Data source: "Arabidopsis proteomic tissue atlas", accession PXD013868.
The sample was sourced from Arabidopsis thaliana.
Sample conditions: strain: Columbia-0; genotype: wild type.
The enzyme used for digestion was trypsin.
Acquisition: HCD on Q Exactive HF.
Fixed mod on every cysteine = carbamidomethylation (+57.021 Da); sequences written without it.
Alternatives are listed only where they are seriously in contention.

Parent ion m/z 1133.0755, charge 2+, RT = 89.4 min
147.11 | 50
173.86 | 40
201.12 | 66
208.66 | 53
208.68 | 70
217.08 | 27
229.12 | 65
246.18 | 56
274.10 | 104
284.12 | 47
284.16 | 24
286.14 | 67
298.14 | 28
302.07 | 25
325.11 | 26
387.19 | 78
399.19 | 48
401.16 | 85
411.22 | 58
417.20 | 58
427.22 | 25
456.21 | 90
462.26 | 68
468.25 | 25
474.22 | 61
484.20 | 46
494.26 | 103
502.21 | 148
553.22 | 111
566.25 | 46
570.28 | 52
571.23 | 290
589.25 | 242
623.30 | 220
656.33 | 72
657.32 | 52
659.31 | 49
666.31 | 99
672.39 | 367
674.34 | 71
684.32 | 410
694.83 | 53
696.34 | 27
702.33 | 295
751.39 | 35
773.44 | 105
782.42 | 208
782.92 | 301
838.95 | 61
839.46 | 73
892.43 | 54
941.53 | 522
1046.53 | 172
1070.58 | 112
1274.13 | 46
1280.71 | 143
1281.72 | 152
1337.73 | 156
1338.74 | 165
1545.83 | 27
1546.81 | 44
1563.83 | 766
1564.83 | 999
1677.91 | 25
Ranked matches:
1. DIGDTSLPEGPIEPATPLSEVK 0.99
Modifications: none | Monoisotopic mass: 2264.1424 Da
Interpreted peaks: y15 isotope 1564.83; y15 1563.83; y9 941.53; b7-H2O 684.32; y6 672.39; y15 2+ isotope 782.92; b7 702.33; b6-H2O 571.23; b6 589.25; PEGPIE internal 623.30; y15 2+ 782.42; y13 isotope 1338.74; y13 1337.73; y12 isotope 1281.72; b5 502.21; y12 1280.71; y10 1070.58; y7 773.44; GDT internal 274.10; PEGPI internal 494.26; b4 401.16; IGDT internal 387.19; y16 2+ isotope 839.46; a7 674.34; y4 462.26; b3 286.14; a2 201.12; b2 229.12; a5 474.22; y16 2+ 838.95; IEPA internal 411.22; DTSL internal 417.20; y2 246.18; y1 147.11; EPAT internal 399.19; PEG internal 284.12; b5-H2O 484.20; y15-NH3 1546.81; EPA internal 298.14; DT internal 217.08; SLPE internal 427.22